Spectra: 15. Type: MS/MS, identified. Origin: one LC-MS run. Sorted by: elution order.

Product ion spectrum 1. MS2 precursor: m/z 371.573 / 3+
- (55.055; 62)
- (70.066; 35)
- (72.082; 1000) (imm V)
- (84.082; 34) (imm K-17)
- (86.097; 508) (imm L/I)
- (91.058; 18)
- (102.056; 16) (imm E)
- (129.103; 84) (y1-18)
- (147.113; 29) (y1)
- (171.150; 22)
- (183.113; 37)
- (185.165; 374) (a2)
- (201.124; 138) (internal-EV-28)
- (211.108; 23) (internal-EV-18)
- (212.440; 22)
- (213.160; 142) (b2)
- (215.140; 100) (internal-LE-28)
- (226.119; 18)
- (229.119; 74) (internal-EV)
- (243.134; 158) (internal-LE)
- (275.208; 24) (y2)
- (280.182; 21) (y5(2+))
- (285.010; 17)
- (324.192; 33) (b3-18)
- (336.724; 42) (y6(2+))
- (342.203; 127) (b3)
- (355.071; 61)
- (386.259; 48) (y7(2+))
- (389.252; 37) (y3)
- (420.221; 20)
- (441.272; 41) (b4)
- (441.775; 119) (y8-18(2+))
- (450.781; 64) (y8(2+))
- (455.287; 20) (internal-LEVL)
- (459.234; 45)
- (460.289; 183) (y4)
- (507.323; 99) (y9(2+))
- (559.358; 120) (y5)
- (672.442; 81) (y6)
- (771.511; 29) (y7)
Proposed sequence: VLEVLVANKK
Certainty: 0.99
Source protein: Hsp60-like protein (CNAG_03891, J9VJ21) | Residues: 153-162 | Species: Cryptococcus neoformans

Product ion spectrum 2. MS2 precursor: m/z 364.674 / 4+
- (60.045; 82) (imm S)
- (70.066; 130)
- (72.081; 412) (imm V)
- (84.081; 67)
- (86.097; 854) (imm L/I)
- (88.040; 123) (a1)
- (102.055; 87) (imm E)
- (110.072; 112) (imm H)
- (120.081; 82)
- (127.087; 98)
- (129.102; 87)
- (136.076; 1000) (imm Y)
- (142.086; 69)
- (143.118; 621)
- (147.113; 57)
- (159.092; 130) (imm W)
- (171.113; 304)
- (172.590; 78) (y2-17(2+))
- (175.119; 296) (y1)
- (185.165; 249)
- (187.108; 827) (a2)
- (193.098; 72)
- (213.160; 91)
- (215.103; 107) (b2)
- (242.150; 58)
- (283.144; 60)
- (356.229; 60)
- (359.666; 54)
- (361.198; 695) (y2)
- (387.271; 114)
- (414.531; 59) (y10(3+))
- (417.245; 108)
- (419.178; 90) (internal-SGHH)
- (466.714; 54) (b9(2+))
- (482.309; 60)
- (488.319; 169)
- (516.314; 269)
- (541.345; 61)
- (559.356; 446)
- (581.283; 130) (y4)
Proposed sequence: DVSGHHLEGYWR
Certainty: 0.90
Source protein: Phosphoketolase (CNAG_06923, J9VR37) | Residues: 310-321 | Species: Cryptococcus neoformans

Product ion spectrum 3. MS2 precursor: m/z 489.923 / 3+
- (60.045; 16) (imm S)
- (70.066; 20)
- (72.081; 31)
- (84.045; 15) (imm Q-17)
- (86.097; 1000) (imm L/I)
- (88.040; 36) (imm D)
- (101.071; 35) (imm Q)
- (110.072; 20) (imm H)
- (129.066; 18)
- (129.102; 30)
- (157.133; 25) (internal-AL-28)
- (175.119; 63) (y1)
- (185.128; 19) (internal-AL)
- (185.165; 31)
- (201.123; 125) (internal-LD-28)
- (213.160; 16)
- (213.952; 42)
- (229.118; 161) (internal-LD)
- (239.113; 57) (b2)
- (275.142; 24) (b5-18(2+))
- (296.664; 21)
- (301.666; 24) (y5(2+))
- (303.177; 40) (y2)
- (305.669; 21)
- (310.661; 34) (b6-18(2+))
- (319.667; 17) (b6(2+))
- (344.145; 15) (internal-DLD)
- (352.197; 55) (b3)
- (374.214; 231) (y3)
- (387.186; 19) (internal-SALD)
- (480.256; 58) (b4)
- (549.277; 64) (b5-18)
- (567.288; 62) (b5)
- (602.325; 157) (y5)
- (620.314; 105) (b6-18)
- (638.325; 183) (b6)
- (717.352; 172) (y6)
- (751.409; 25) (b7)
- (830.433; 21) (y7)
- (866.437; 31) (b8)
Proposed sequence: THLQSALDLDAQR
Certainty: 0.99
Source protein: Aminopeptidase 2 (CNAG_04009, J9VLP9) | Residues: 504-516 | Species: Cryptococcus neoformans

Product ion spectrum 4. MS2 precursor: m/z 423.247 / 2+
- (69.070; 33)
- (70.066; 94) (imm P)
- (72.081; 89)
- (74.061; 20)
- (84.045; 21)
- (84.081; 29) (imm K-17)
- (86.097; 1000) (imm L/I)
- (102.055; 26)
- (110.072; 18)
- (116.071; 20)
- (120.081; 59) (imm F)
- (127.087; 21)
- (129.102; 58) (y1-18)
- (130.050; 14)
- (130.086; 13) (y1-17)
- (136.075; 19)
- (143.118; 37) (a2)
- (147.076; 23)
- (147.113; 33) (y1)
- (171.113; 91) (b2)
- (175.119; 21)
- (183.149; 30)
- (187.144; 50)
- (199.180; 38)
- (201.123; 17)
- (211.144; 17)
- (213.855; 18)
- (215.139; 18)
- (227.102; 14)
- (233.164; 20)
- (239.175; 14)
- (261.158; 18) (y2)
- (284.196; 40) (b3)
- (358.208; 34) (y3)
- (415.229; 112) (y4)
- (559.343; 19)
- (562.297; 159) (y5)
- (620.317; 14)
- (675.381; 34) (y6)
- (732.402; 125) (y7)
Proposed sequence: IGIFGPNK
Certainty: 0.99
Source protein: Plasma membrane ATPase (CNAG_06400, J9VWK6) | Residues: 109-116 | Species: Cryptococcus neoformans

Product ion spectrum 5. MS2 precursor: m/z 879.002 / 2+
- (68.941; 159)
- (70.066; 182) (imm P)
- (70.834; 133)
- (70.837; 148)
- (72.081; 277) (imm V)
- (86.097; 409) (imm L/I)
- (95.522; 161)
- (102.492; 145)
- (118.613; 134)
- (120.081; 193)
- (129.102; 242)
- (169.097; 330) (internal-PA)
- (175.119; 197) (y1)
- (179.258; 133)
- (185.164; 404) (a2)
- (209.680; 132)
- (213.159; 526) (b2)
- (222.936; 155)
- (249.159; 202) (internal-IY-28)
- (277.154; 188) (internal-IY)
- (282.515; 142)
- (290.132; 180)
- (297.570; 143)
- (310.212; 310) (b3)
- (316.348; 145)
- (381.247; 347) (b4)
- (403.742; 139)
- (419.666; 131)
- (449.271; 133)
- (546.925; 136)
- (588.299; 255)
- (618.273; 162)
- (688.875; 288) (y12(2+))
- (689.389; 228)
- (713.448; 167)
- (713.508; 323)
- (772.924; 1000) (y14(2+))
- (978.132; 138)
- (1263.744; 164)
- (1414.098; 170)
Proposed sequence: VLPAPSVIYEGNKTIR
Certainty: 0.90
Source protein: Argonaute (CNAG_04609, J9VW13) | Residues: 470-485 | Species: Cryptococcus neoformans

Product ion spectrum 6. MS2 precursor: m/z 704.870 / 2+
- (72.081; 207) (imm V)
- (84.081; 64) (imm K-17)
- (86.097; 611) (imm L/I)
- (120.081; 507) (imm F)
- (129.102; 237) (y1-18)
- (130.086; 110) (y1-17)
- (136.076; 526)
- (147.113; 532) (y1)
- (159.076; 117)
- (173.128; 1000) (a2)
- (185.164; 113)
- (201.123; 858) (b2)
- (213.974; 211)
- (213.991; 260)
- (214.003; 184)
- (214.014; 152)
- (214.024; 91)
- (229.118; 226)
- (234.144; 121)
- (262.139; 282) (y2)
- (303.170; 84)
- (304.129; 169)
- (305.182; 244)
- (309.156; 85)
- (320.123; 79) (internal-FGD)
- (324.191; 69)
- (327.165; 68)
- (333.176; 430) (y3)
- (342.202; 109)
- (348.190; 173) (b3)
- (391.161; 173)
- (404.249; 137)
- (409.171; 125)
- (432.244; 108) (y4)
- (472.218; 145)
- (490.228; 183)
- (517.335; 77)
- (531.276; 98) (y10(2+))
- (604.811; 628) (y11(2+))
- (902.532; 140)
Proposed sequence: SLFGDTDKLVADK
Certainty: 0.99
Source protein: Triosephosphate isomerase (CNAG_02035, J9VT31) | Residues: 99-111 | Species: Cryptococcus neoformans
Apparently also in the isolation window: GTYSVGQSLIVASK (2+), giving b2 159.076, y2 234.144, y3 305.182, y4 404.249, b4 409.171, y5 517.335, y9 902.532

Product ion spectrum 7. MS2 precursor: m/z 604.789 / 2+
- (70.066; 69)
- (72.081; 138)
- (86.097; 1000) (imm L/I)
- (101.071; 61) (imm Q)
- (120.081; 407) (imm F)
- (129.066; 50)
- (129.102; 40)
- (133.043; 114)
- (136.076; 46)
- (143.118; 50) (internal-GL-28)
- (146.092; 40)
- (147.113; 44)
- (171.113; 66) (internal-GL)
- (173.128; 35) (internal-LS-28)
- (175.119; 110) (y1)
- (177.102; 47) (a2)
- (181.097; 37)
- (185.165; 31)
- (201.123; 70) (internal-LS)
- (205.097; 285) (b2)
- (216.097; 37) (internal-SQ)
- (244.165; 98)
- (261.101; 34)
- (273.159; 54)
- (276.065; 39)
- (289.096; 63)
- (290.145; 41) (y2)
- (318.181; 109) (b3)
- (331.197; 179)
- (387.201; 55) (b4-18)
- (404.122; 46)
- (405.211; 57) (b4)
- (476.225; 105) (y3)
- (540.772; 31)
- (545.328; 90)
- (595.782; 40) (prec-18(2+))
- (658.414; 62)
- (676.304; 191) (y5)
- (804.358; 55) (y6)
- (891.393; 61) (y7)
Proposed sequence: FGLSQAEWDR
Certainty: 0.99
Source protein: Alpha-aminoadipate reductase (CNAG_03588, J9VYK4) | Residues: 1080-1089 | Species: Cryptococcus neoformans

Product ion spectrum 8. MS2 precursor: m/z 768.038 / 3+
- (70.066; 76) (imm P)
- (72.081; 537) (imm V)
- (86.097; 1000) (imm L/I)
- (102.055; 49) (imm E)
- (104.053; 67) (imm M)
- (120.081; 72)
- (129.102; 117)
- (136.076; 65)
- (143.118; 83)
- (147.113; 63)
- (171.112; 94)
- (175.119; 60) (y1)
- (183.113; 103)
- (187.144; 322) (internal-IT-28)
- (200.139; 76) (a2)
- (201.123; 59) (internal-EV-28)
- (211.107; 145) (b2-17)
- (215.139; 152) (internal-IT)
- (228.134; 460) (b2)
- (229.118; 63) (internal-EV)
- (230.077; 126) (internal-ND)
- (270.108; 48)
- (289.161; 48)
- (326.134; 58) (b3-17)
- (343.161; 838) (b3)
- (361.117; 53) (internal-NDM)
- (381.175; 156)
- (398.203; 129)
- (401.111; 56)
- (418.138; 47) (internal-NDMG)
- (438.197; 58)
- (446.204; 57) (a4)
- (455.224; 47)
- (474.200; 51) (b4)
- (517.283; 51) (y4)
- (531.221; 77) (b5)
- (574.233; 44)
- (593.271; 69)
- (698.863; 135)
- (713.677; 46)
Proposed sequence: LNDMGPGSVITDEIEVDGERR
Certainty: 0.90
Source protein: Acetyl-CoA carboxylase/biotin carboxylase (CNAG_05759, J9VTZ1) | Residues: 1667-1687 | Species: Cryptococcus neoformans

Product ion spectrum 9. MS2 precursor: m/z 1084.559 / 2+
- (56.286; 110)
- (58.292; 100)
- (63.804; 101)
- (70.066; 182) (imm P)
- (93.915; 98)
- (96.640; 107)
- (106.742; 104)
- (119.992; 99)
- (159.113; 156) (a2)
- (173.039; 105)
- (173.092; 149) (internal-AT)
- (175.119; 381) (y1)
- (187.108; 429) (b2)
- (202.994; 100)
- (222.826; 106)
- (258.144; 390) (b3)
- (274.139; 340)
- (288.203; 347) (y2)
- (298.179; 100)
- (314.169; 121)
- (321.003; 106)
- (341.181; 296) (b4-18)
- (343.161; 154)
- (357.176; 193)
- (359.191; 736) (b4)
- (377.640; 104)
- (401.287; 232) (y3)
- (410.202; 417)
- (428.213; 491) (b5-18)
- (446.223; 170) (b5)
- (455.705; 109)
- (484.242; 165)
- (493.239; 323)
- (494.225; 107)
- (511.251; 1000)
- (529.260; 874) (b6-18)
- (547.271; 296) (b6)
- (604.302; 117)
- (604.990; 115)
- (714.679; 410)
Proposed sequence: SVATSTPELTYVTSDGSAIIR
Certainty: 0.90
Source protein: Endo-1,3(4)-beta-glucanase (CNAG_05458, J9VXD2) | Residues: 58-78 | Species: Cryptococcus neoformans

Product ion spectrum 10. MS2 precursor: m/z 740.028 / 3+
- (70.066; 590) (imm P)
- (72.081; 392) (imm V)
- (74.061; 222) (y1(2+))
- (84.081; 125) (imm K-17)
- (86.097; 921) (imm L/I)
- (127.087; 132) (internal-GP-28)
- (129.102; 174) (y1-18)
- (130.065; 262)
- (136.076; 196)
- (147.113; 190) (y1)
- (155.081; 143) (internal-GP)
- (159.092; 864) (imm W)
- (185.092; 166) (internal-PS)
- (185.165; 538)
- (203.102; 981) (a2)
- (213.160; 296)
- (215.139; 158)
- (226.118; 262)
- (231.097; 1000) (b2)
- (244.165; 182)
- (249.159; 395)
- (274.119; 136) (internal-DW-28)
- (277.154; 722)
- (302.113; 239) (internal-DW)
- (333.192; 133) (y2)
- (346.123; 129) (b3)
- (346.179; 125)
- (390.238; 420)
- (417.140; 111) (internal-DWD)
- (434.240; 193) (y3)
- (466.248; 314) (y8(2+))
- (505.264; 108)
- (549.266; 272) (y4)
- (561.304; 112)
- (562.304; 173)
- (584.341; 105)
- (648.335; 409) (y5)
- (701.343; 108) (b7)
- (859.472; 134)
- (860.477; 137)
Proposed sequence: TEDGKVAIDWDGPSVVDTWK
Certainty: 0.90
Source protein: Oxidoreductase (CNAG_03983, J9VH48) | Residues: 124-143 | Species: Cryptococcus neoformans

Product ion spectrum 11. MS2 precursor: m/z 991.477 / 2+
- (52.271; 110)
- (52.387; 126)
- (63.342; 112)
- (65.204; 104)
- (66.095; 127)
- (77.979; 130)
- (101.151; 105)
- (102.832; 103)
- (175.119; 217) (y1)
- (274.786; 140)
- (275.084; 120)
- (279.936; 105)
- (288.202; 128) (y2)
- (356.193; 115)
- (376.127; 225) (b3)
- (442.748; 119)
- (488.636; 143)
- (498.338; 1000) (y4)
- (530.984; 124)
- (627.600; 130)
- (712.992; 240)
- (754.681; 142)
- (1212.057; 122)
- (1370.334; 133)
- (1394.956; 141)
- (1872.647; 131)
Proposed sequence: C(cam)SQMNTGDLQSYVPLLR
Certainty: 0.90
Source protein: Protein CFT1 (CNAG_05895, J9VWW6) | Residues: 175-191 | Species: Cryptococcus neoformans

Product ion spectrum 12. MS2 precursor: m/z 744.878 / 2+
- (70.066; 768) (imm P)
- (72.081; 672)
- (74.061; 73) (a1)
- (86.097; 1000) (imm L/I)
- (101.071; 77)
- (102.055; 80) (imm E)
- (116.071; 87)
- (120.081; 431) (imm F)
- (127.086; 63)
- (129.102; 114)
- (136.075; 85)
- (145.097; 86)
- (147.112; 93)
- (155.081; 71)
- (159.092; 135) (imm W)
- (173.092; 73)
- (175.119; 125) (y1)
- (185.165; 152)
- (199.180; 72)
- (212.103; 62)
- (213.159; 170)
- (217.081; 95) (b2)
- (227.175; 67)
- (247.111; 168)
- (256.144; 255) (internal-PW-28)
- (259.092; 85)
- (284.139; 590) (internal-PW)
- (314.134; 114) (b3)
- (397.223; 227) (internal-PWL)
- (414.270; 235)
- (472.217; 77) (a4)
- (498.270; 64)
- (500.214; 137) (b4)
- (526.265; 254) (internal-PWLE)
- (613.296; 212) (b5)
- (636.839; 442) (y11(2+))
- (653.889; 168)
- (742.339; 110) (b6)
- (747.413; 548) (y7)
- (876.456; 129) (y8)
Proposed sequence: TDPWLEPFSGALR
Certainty: 0.99
Source protein: 1,4-alpha-glucan-branching enzyme (GLC3, J9VGQ7) | Residues: 15-27 | Species: Cryptococcus neoformans

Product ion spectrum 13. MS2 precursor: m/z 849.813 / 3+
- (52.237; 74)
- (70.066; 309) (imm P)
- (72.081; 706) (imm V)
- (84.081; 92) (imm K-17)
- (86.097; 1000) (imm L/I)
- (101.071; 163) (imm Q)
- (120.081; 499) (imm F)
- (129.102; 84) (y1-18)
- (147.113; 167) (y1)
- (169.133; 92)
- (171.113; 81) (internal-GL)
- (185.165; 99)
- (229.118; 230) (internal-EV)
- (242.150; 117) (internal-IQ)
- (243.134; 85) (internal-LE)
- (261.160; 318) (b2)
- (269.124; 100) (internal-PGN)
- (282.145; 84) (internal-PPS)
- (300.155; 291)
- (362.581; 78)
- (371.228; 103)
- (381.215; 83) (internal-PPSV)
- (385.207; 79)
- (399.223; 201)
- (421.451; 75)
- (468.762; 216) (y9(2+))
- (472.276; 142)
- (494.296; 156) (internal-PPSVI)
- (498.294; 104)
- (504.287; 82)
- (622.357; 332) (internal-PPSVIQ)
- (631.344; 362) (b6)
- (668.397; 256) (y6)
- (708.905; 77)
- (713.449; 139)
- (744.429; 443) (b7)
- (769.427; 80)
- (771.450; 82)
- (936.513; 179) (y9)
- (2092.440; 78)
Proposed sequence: IFLEAGLPPSVIQFVPGNPPEVVK
Certainty: 0.90
Source protein: Multifunctional fusion protein (CNAG_05602, J9W469) | Residues: 231-254 | Species: Cryptococcus neoformans

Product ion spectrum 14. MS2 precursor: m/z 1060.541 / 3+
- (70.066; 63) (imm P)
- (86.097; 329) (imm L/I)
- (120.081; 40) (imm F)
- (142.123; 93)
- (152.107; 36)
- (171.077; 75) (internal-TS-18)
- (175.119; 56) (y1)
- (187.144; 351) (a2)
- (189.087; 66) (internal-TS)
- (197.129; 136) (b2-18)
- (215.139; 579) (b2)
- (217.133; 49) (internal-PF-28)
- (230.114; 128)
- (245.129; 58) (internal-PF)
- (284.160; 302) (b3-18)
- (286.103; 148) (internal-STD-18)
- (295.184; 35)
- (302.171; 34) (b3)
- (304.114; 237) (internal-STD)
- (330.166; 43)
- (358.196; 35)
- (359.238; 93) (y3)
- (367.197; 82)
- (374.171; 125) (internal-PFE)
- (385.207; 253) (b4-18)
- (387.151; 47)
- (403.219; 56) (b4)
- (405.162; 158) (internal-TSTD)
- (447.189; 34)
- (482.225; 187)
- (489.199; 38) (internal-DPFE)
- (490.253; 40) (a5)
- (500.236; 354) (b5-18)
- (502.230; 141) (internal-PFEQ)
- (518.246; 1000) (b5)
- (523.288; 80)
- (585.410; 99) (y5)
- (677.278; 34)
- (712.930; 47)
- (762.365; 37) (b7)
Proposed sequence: LTSTDPFEQPYINLNFFSHDLDLIALR
Certainty: 0.90
Source protein: Glucose-methanol-choline oxidoreductase (CNAG_05258, J9VS38) | Residues: 442-468 | Species: Cryptococcus neoformans

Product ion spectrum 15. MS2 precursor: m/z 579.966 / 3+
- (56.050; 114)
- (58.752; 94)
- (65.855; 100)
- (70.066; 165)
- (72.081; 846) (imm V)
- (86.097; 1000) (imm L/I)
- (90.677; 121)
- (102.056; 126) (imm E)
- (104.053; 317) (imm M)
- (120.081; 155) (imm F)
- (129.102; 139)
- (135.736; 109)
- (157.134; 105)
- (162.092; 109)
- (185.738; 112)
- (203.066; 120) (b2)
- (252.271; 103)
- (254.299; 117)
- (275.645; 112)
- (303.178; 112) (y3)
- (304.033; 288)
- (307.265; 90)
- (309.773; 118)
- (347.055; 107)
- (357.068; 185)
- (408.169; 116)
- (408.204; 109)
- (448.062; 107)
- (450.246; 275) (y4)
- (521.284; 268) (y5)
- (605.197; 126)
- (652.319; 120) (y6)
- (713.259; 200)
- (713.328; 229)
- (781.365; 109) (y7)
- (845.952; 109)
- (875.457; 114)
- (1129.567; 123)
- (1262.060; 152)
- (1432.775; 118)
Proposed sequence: SDGGLLTTLVEMAFAGR
Certainty: 0.90
Source protein: Phosphoribosylformylglycinamidine synthase (CNAG_04192, J9VWG3) | Residues: 932-948 | Species: Cryptococcus neoformans

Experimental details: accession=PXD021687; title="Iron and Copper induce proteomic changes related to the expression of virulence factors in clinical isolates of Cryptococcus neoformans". The biological source of the sample is Cryptococcus neoformans VNI. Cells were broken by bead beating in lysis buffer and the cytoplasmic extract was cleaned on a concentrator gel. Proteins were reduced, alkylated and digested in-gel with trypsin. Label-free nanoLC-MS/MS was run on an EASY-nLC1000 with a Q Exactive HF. Recorded for this sample: strain: clinical isolate 2807 (VNI); material: cytoplasmic protein extract of yeast cells; medium: minimal medium. The digesting enzyme was trypsin. Source instrument: Q Exactive HF.